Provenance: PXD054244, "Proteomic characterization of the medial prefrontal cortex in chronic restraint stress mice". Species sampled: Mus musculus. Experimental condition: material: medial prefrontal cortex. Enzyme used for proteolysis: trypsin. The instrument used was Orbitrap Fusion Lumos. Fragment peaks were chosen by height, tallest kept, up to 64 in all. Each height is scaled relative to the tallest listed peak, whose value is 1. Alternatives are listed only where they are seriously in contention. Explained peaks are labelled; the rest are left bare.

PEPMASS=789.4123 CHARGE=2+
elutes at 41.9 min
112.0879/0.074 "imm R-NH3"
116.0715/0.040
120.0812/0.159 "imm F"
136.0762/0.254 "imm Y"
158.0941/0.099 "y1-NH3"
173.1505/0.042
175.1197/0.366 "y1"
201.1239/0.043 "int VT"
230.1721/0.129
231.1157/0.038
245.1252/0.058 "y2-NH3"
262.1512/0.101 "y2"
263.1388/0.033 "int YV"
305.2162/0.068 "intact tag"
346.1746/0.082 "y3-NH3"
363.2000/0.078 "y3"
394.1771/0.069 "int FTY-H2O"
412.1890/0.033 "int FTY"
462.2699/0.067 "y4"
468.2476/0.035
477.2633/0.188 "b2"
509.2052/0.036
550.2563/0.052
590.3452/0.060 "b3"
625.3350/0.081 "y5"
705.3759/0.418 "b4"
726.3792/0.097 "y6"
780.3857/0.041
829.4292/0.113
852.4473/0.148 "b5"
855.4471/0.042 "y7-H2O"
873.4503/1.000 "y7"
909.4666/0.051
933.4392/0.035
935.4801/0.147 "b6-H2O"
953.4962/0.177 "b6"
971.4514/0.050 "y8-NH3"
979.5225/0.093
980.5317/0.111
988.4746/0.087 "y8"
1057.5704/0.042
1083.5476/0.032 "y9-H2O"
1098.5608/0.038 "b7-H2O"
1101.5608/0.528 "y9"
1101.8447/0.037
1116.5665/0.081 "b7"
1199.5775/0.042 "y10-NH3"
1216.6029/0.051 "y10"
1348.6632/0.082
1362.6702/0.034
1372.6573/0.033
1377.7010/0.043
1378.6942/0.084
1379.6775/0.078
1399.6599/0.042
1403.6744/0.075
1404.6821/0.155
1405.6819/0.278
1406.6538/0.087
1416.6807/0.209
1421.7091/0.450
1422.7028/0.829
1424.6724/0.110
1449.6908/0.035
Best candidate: (+304.21)-GDLDFTYVTSR
Match probability: 0.99
Other contenders: -
Error: +2.7 ppm
Share of listed intensity explained: 58%
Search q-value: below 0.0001
Protein match: Auxilin (Dnajc6, Q80TZ3)
Organism: Mus musculus
Observed mass: 1576.810 Da
Stretches of unproven order: none